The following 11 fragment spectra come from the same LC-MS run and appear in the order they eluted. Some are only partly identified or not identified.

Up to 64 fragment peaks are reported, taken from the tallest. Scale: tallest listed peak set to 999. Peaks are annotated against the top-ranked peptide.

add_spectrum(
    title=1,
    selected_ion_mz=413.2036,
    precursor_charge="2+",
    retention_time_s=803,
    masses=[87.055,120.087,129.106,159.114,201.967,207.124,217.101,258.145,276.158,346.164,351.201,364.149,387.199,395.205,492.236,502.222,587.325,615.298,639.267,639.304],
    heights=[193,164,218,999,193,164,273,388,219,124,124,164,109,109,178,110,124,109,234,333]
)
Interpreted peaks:
159.114 → a2
258.145 → y2-H2O
276.158 → y2
364.149 → int FSE
492.236 → y4
639.304 → y5
Plausible peptides:
1) SVFSEEK (confidence 70%)

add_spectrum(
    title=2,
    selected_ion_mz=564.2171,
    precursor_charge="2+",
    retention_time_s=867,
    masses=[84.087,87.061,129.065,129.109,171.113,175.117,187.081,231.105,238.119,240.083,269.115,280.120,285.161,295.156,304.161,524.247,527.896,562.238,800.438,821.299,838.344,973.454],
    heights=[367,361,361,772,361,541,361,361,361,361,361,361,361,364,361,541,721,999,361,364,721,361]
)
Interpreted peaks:
175.117 → y1
304.161 → y2
562.238 → y4
838.344 → y6
Plausible peptides:
1) EC[Carbamidomethyl]FEEEER (confidence 70%)

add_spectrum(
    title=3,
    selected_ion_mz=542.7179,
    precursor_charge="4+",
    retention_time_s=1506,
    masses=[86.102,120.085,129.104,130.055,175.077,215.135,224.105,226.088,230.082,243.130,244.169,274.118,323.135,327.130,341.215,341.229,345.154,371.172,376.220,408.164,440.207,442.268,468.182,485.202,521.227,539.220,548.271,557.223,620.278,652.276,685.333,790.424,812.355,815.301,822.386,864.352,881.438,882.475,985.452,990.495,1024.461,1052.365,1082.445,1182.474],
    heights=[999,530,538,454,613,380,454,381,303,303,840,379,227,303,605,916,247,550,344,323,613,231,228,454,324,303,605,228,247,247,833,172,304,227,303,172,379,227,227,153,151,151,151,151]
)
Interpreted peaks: none made
Plausible peptides: unassigned

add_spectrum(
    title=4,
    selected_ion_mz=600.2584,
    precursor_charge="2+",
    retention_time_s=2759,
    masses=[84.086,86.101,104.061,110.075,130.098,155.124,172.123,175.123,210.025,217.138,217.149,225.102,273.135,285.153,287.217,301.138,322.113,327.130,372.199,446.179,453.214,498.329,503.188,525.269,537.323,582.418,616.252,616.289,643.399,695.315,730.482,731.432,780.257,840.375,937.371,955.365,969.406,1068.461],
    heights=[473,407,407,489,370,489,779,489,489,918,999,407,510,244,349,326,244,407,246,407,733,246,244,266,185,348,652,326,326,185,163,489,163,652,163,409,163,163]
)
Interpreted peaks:
217.138 → a2
453.214 → y3
840.375 → y6
937.371 → y7-H2O
1068.461 → y8
Plausible peptides:
1) MIDSHYYDR (confidence 90%)
Share of listed intensity explained: 17%; Bonds covered: 3 of 8

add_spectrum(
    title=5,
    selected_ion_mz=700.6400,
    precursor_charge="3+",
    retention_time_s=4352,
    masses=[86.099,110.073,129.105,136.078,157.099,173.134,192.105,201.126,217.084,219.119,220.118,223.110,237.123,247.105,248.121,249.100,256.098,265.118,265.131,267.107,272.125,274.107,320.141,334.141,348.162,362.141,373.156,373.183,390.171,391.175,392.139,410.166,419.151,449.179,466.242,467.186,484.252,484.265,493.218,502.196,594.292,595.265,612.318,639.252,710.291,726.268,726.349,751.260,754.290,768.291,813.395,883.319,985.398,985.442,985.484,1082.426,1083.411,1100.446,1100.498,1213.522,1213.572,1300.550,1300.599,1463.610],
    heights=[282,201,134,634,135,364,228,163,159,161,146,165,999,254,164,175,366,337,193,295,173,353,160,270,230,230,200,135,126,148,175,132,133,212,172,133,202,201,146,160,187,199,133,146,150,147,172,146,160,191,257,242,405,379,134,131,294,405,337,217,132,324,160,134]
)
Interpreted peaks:
86.099 → immonium L/I
110.073 → immonium H
129.105 → a2
136.078 → immonium Y
157.099 → b2
201.126 → y2-NH3
272.125 → b3
274.107 → int GDT
466.242 → y4-H2O
484.252 → y4
493.218 → y9++
594.292 → y5-H2O
612.318 → y5
726.349 → y6
813.395 → y7
985.442 → y9
1100.446 → y10
1213.522 → y11
1300.599 → y12
Plausible peptides:
1) VGDTYTYSIDGDSNQHEAK (confidence 99%)
Share of listed intensity explained: 31%; Bonds covered: 10 of 18

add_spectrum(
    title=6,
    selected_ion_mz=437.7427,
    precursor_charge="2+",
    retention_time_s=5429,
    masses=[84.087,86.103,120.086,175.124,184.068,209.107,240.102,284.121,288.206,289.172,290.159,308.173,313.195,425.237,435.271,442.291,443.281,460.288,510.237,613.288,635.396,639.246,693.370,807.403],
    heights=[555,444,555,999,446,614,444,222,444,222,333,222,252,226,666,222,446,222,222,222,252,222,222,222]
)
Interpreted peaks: none made
Plausible peptides: no peptide assigned

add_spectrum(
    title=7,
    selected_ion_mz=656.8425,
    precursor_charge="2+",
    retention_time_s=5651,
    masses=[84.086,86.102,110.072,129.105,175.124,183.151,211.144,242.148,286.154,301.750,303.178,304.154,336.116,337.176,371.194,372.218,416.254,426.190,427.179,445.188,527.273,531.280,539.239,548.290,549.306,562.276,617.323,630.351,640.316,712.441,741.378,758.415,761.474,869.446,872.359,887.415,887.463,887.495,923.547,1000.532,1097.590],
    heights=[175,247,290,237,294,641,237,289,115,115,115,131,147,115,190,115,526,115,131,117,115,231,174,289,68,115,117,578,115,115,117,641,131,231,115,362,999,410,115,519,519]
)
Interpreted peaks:
211.144 → int PI
242.148 → int LQ
286.154 → y2-NH3
303.178 → y2
371.194 → y6-NH3++
416.254 → y3
531.280 → y4
549.306 → y9++
630.351 → y5
741.378 → y6-NH3
758.415 → y6
869.446 → y7-H2O
887.463 → y7
1000.532 → y8
1097.590 → y9
Plausible peptides:
1) GSAPIEQVDLQR (confidence 99%)
Share of listed intensity explained: 52%; Bonds covered: 8 of 11

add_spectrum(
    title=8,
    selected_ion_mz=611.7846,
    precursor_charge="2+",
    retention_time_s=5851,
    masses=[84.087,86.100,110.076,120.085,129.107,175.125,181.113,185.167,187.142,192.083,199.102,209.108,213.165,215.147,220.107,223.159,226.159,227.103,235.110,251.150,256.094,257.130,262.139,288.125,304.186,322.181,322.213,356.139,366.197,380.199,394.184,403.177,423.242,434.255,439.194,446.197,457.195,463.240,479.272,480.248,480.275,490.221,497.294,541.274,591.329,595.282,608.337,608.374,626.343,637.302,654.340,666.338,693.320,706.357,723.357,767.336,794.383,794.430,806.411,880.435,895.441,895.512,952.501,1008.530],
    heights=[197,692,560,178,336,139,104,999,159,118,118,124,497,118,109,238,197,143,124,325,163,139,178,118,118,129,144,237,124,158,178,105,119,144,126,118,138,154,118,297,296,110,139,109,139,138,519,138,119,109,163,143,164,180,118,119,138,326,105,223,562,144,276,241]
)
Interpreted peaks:
262.139 → y2
480.248 → y4
595.282 → y5
723.357 → y6
Plausible peptides:
1) SQHM[Oxidation]KDFADK (confidence 30%)

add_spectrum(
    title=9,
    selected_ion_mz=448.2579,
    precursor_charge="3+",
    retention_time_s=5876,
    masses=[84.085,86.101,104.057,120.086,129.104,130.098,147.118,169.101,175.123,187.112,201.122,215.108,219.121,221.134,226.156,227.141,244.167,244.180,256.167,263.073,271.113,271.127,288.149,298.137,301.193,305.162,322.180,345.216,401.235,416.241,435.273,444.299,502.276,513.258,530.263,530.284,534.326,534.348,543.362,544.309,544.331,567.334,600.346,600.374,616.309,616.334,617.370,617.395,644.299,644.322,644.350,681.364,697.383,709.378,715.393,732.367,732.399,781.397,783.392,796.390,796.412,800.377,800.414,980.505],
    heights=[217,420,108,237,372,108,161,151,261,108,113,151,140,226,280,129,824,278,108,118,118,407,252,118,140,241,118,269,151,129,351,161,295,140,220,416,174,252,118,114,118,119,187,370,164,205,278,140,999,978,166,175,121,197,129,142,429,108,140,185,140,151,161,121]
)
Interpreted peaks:
129.104 → y1-H2O
201.122 → b3++
226.156 → y2-H2O
227.141 → y2-NH3
244.167 → y2
256.167 → int VGV
271.127 → b2-NH3
288.149 → b2
345.216 → y3
401.235 → b3
530.284 → b4
600.374 → y6
644.322 → b5
783.392 → b7-NH3
800.414 → b7
Plausible peptides:
1) MRLENVGVVTPK (confidence 99%)
Share of listed intensity explained: 34%; Bonds covered: 8 of 11

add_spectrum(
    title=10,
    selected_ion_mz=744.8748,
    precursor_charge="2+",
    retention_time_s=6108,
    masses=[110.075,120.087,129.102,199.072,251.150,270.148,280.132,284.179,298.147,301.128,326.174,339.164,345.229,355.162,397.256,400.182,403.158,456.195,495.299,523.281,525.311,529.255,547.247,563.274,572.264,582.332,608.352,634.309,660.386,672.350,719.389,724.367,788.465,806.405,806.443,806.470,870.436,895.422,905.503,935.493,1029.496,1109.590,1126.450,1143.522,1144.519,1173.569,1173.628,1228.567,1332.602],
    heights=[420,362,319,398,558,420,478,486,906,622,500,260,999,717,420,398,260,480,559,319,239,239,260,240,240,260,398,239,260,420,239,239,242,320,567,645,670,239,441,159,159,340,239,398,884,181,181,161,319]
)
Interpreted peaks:
129.102 → y1-H2O
199.072 → b2-H2O
355.162 → b4-H2O
397.256 → y3
525.311 → y5
608.352 → y6-CH4SO
672.350 → y6
870.436 → y8
1173.628 → y11
Plausible peptides:
1) ESVGFVPTM[Oxidation]GALHK (confidence 90%)
Share of listed intensity explained: 19%; Bonds covered: 5 of 13

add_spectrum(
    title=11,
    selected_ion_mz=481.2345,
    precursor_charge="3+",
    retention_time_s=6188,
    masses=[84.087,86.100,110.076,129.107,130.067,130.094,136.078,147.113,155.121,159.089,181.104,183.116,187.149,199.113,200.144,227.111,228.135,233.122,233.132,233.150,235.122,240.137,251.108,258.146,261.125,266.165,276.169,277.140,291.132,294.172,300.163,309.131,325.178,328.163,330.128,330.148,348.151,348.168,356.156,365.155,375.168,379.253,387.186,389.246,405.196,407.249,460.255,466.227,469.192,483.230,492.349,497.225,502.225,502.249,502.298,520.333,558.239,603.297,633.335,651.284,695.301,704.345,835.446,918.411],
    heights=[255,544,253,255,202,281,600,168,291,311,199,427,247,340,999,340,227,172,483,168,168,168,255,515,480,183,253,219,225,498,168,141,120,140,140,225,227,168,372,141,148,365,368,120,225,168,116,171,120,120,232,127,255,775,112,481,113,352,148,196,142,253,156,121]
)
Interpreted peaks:
130.067 → y2-NH3++
136.078 → immonium Y
147.113 → y1
228.135 → b2
258.146 → y2-H2O
387.186 → y3-H2O
405.196 → y3
502.249 → y4
603.297 → y5
704.345 → y6
Plausible peptides:
1) NLPYSYTTPEEK (confidence 99%)
Share of listed intensity explained: 22%; Bonds covered: 6 of 11

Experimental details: enzyme=trypsin.